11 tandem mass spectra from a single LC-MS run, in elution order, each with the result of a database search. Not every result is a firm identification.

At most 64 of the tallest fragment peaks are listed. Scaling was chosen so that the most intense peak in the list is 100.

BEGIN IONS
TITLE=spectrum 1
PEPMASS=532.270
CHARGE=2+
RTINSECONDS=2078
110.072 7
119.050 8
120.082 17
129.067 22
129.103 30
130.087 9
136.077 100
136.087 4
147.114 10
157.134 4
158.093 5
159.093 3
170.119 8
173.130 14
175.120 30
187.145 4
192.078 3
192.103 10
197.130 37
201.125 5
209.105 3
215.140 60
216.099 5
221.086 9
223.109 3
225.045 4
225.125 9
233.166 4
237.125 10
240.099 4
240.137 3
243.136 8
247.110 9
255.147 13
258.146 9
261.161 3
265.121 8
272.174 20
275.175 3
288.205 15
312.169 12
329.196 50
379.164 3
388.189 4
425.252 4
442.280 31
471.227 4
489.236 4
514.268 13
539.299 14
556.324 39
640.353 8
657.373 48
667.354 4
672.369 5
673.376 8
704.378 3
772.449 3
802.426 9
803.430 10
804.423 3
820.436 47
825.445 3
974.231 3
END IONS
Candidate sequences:
1. EIYTNLGPR isolated at M+1 (0.90)
Fragment annotation: 175.120 = y1, 272.174 = y2, 329.196 = y3, 442.280 = y4, 556.324 = y5, 657.373 = y6, 820.436 = y7, 243.136 = b2, 158.093 = y1-NH3, 255.147 = y2-NH3, 312.169 = y3-NH3, 425.252 = y4-NH3, 539.299 = y5-NH3, 802.426 = y7-H2O, 225.125 = b2-H2O, 388.189 = b3-H2O, 489.236 = b4-H2O, 215.140 = a2, 216.099 = internal TN, 237.125 = internal YT-CO, 247.110 = internal YT-H2O, 265.121 = internal YT, 379.164 = internal YTN, 136.077 = imm. Y, 803.430 = y7-H2O isotope

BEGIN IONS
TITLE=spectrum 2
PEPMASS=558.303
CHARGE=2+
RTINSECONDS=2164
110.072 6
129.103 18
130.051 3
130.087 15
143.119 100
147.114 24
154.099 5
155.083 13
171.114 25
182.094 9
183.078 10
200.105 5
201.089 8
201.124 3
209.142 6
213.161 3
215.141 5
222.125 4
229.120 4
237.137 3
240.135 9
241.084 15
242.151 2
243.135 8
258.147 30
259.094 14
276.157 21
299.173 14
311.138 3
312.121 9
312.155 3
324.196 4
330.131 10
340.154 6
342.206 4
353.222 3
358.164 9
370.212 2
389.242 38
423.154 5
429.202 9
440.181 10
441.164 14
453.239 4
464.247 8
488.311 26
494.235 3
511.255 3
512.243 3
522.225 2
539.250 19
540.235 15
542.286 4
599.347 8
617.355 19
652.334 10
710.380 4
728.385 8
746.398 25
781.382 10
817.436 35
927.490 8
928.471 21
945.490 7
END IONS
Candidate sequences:
1. GIQAEEVLQ[+0.9840]K (0.99)
Source protein: Guanylate-binding protein 5 (GBP5, Q96PP8)
Fragment annotation: 147.114 = y1, 276.157 = y2, 389.242 = y3, 488.311 = y4, 617.355 = y5, 746.398 = y6, 817.436 = y7, 945.490 = y8, 171.114 = b2, 299.173 = b3, 370.212 = b4, 129.103 = y1-H2O, 130.087 = y1-NH3, 258.147 = y2-H2O, 599.347 = y5-H2O, 728.385 = y6-H2O, 927.490 = y8-H2O, 928.471 = y8-NH3, 464.247 = y8-H2O(2+), 143.119 = a2, 183.078 = internal AE-H2O, 200.105 = internal QA, 201.089 = internal AE, 201.124 = internal EV-CO, 213.161 = internal VL, 215.141 = internal LQ[+0.9840]-CO, 229.120 = internal EV, 241.084 = internal EE-H2O, 242.151 = internal IQ, 243.135 = internal LQ[+0.9840], 259.094 = internal EE, 312.121 = internal AEE-H2O, 324.196 = internal EVL-H2O, 330.131 = internal AEE, 340.154 = internal EEV-H2O, 342.206 = internal EVL, 358.164 = internal EEV, 429.202 = internal AEEV

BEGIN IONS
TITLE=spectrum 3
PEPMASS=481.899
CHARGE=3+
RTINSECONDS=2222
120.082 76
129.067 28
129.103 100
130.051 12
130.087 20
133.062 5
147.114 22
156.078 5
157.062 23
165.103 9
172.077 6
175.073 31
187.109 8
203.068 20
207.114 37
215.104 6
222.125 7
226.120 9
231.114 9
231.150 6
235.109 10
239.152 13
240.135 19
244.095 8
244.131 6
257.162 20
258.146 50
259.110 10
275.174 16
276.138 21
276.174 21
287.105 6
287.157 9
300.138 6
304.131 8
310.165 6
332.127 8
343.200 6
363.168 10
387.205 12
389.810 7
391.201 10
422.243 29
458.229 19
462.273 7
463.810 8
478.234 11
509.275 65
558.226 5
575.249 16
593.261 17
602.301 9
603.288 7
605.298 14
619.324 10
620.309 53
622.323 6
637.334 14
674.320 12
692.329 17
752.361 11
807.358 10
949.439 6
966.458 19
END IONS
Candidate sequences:
1. N[+0.9840]SFKDVDQSFQK (0.99)
Source protein: Guanylate-binding protein 5 (GBP5, Q96PP8)
Fragment annotation: 147.114 = y1, 275.174 = y2, 422.243 = y3, 509.275 = y4, 637.334 = y5, 752.361 = y6, 966.458 = y8, 203.068 = b2, 478.234 = b4, 593.261 = b5, 692.329 = b6, 807.358 = b7, 129.103 = y1-H2O, 130.087 = y1-NH3, 257.162 = y2-H2O, 258.146 = y2-NH3, 619.324 = y5-H2O, 620.309 = y5-NH3, 310.165 = y5-H2O(2+), 949.439 = y8-NH3, 332.127 = b3-H2O, 575.249 = b5-H2O, 674.320 = b6-H2O, 175.073 = a2, 187.109 = internal DV-CO, 207.114 = internal SF-CO, 215.104 = internal DV, 235.109 = internal SF, 244.095 = internal DQ, 244.131 = internal KD, 276.138 = internal FQ, 276.174 = internal FK, 343.200 = internal KDV, 363.168 = internal QSF, 391.201 = internal FKD, 458.229 = internal KDVD, 120.082 = imm. F

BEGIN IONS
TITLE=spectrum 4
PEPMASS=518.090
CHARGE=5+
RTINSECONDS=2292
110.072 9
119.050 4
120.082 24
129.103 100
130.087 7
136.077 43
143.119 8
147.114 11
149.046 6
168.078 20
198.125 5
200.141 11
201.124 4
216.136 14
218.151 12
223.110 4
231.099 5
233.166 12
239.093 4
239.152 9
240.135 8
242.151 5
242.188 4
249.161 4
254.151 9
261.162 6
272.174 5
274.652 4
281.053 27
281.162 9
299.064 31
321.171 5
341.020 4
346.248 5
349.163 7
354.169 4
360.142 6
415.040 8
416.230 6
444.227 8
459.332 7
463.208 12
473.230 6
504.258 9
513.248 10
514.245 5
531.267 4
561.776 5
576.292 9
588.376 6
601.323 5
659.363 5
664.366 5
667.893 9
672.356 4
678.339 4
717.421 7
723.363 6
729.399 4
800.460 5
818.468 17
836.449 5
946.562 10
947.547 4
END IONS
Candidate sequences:
1. QGIYSKPGGHNLFIQKTEELKAK (0.90)
Source protein: Guanylate-binding protein 5 (GBP5, Q96PP8)
Fragment annotation: 147.114 = y1, 218.151 = y2, 346.248 = y3, 459.332 = y4, 588.376 = y5, 717.421 = y6, 818.468 = y7, 946.562 = y8, 667.893 = y11(2+), 129.103 = y1-H2O, 130.087 = y1-NH3, 200.141 = y2-H2O, 201.124 = y2-NH3, 800.460 = y7-H2O, 168.078 = b2-H2O, 281.162 = b3-H2O, 444.227 = b4-H2O, 504.258 = b10-H2O(2+), 561.776 = b11-NH3(2+), 349.163 = internal PGGH, 360.142 = internal TEE, 463.208 = internal PGGHN, 473.230 = internal TEEL, 576.292 = internal PGGHNL, 110.072 = imm. H, 120.082 = imm. F, 136.077 = imm. Y

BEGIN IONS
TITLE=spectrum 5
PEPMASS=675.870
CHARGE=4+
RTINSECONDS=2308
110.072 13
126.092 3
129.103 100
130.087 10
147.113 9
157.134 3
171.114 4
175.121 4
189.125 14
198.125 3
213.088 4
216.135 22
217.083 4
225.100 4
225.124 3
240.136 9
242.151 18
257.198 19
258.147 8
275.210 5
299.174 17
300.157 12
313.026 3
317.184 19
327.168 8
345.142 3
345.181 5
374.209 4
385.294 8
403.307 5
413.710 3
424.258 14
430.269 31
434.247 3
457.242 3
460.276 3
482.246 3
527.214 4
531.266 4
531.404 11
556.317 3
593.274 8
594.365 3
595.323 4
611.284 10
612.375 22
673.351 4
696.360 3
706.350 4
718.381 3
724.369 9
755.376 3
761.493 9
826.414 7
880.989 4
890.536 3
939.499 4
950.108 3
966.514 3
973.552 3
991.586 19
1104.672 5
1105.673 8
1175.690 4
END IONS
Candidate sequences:
1. SKESVSHAILQ[+0.9840]TDQALTETEKKKK (0.50)
2. SKESVSHAILQTDQ[+0.9840]ALTETEKKKK (0.45)
The peaks do not settle the modification site.
Source protein: Guanylate-binding protein 5 (GBP5, Q96PP8)
Fragment annotation, assuming the first: 147.113 = y1, 275.210 = y2, 403.307 = y3, 531.404 = y4, 761.493 = y6, 890.536 = y7, 991.586 = y8, 1104.672 = y9, 973.552 = y17(2+), 216.135 = b2, 345.181 = b3, 755.376 = b7, 826.414 = b8, 413.710 = b8(2+), 939.499 = b9, 129.103 = y1-H2O, 130.087 = y1-NH3, 257.198 = y2-H2O, 385.294 = y3-H2O, 198.125 = b2-H2O, 327.168 = b3-H2O, 317.184 = a3, 345.142 = internal TDQ, 110.072 = imm. H

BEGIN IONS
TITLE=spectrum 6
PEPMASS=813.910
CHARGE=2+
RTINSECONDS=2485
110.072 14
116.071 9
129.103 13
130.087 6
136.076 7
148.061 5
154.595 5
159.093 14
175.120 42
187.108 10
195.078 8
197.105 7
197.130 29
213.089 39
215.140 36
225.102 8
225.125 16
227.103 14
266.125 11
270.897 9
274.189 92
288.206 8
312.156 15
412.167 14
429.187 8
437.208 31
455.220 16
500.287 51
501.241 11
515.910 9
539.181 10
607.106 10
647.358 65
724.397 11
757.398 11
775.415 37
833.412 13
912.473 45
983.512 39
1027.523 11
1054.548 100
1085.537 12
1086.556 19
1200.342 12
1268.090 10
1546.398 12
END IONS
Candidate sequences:
1. ELETVAAHQFPEVR isolated at M+1 (0.90)
Source protein: BOS complex subunit NCLN (NCLN, Q969V3)
Fragment annotation: 175.120 = y1, 274.189 = y2, 500.287 = y4, 647.358 = y5, 775.415 = y6, 912.473 = y7, 983.512 = y8, 1054.548 = y9, 757.398 = y6-H2O, 225.125 = b2-H2O, 455.220 = b4-H2O, 833.412 = b8-H2O, 215.140 = a2, 227.103 = internal PE, 266.125 = internal HQ, 110.072 = imm. H

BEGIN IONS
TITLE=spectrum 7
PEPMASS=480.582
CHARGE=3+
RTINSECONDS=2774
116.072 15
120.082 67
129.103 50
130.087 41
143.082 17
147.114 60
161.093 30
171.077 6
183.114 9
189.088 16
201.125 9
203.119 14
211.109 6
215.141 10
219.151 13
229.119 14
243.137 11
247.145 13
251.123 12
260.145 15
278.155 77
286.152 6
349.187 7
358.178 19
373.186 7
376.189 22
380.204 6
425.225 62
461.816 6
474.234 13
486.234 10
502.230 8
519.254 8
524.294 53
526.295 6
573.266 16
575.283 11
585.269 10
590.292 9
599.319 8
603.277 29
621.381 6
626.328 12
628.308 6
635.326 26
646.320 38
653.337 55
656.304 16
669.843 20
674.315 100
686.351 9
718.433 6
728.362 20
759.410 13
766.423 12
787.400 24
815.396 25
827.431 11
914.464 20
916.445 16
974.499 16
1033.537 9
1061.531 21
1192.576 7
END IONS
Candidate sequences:
1. TSEREAIEVFMK (0.99)
Source protein: Guanylate-binding protein 5 (GBP5, Q96PP8)
Fragment annotation: 147.114 = y1, 278.155 = y2, 425.225 = y3, 524.294 = y4, 653.337 = y5, 766.423 = y6, 626.328 = y10(2+), 669.843 = y11(2+), 189.088 = b2, 474.234 = b4, 603.277 = b5, 674.315 = b6, 787.400 = b7, 916.445 = b8, 129.103 = y1-H2O, 130.087 = y1-NH3, 260.145 = y2-H2O, 635.326 = y5-H2O, 171.077 = b2-H2O, 585.269 = b5-H2O, 656.304 = b6-H2O, 161.093 = a2, 575.283 = a5, 646.320 = a6, 759.410 = a7, 201.125 = internal EV-CO, 211.109 = internal EV-H2O, 215.141 = internal IE-CO, 219.151 = internal VF-CO, 229.119 = internal EV, 243.137 = internal IE, 247.145 = internal VF, 286.152 = internal ER, 358.178 = internal EVF-H2O, 373.186 = internal SER, 376.189 = internal EVF, 486.234 = internal EREA, 502.230 = internal SERE, 120.082 = imm. F

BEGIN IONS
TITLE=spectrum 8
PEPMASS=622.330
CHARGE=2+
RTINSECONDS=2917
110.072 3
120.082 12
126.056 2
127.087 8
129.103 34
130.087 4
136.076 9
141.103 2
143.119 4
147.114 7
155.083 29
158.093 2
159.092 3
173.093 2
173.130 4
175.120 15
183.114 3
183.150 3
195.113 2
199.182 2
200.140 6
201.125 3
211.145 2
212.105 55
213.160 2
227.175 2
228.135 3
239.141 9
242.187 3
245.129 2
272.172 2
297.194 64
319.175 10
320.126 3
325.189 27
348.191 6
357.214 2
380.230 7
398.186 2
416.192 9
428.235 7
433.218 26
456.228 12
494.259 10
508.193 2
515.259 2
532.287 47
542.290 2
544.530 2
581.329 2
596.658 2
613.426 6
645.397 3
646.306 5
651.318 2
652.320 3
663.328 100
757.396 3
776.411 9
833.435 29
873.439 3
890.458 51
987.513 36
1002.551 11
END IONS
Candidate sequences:
1. [+42.0106]-TLPGGIMVNGSR (0.99)
Source protein: Guanylate-binding protein 5 (GBP5, Q96PP8)
Fragment annotation: 175.120 = y1, 319.175 = y3, 433.218 = y4, 532.287 = y5, 663.328 = y6, 776.411 = y7, 833.435 = y8, 890.458 = y9, 987.513 = y10, 494.259 = y10(2+), 581.329 = b6, 158.093 = y1-NH3, 245.129 = y2-NH3, 416.192 = y4-NH3, 515.259 = y5-NH3, 646.306 = y6-NH3, 542.290 = y11-NH3(2+), 239.141 = b2-H2O, 127.087 = internal PG-CO, 155.083 = internal PG, 183.150 = internal LP-CO, 211.145 = internal LP, 212.105 = internal PGG, 228.135 = internal GGI, 325.189 = internal LPGG, 456.228 = internal PGGIM

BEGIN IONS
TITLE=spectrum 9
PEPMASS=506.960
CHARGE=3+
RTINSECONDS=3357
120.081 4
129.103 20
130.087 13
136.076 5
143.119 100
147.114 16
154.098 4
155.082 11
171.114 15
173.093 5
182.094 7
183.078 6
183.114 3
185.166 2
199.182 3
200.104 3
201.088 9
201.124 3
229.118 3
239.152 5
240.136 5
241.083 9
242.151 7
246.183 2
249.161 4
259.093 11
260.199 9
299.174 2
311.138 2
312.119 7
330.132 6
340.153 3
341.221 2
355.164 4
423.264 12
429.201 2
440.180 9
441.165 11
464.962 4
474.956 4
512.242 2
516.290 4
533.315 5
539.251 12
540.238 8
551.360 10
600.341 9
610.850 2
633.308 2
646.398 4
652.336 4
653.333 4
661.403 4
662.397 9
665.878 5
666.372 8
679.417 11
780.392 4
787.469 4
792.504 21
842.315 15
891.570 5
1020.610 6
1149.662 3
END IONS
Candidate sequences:
1. GIQAEEVLQKYLK (0.99)
Source protein: Guanylate-binding protein 5 (GBP5, Q96PP8)
Fragment annotation: 147.114 = y1, 260.199 = y2, 423.264 = y3, 551.360 = y4, 679.417 = y5, 792.504 = y6, 891.570 = y7, 1020.610 = y8, 1149.662 = y9, 610.850 = y10(2+), 171.114 = b2, 299.174 = b3, 129.103 = y1-H2O, 130.087 = y1-NH3, 662.397 = y5-NH3, 665.878 = y11-H2O(2+), 666.372 = y11-NH3(2+), 143.119 = a2, 173.093 = internal AE-CO, 183.078 = internal AE-H2O, 200.104 = internal QA, 201.088 = internal AE, 201.124 = internal EV-CO, 229.118 = internal EV, 241.083 = internal EE-H2O, 242.151 = internal IQ, 259.093 = internal EE, 312.119 = internal AEE-H2O, 330.132 = internal AEE, 341.221 = internal VLQ, 429.201 = internal AEEV, 533.315 = internal LQKY, 136.076 = imm. Y

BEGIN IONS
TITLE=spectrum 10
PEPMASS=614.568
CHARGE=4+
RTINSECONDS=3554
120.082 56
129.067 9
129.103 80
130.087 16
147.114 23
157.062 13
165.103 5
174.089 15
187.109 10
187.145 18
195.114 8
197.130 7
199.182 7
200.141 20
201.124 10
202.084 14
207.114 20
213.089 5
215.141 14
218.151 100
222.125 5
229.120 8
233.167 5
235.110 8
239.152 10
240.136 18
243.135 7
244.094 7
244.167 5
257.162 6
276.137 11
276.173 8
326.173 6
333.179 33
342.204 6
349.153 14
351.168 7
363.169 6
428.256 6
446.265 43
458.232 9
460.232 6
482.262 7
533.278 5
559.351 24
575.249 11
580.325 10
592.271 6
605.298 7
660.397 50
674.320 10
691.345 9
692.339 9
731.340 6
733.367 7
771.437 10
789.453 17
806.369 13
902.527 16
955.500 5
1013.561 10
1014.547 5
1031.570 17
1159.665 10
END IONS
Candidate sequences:
1. NSFKDVDQSFQKELETLLDAK (0.99)
Source protein: Guanylate-binding protein 5 (GBP5, Q96PP8)
Fragment annotation: 147.114 = y1, 218.151 = y2, 333.179 = y3, 446.265 = y4, 559.351 = y5, 660.397 = y6, 902.527 = y8, 1031.570 = y9, 1159.665 = y10, 202.084 = b2, 349.153 = b3, 592.271 = b5, 691.345 = b6, 806.369 = b7, 129.103 = y1-H2O, 130.087 = y1-NH3, 200.141 = y2-H2O, 201.124 = y2-NH3, 428.256 = y4-H2O, 771.437 = y7-H2O, 1013.561 = y9-H2O, 1014.547 = y9-NH3, 575.249 = b5-NH3, 674.320 = b6-NH3, 174.089 = a2, 187.145 = internal TL-CO, 197.130 = internal TL-H2O, 207.114 = internal SF-CO, 215.141 = internal TL, 229.120 = internal LD, 235.110 = internal SF, 243.135 = internal EL, 244.094 = internal DQ, 257.162 = internal QK, 276.137 = internal FQ, 276.173 = internal FK, 342.204 = internal LLD, 363.169 = internal QSF, 533.278 = internal FQKE, 120.082 = imm. F

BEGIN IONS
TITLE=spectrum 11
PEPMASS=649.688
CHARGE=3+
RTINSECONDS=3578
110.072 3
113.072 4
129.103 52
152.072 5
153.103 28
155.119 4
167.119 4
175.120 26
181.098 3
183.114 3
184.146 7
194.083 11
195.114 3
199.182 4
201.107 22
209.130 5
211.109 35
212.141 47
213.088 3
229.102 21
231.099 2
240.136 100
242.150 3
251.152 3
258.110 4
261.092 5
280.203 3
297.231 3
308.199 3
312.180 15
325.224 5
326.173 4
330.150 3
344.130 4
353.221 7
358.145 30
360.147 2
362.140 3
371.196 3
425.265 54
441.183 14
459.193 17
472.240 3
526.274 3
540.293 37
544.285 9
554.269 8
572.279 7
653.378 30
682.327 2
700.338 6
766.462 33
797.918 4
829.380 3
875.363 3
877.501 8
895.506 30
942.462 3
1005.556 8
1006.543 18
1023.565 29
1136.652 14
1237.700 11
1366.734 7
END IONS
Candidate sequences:
1. [+42.0106]-VQLPTETLQELLDLHR (0.90)
Fragment annotation: 175.120 = y1, 312.180 = y2, 425.265 = y3, 540.293 = y4, 653.378 = y5, 766.462 = y6, 895.506 = y7, 1023.565 = y8, 1136.652 = y9, 1237.700 = y10, 1366.734 = y11, 877.501 = y7-H2O, 1005.556 = y8-H2O, 1006.543 = y8-NH3, 242.150 = a2, 371.196 = internal LQE, 472.240 = internal ETLQ, 110.072 = imm. H

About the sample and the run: The sample material stems from Homo sapiens. The proteins were cleaved with trypsin. Fragmentation = HCD.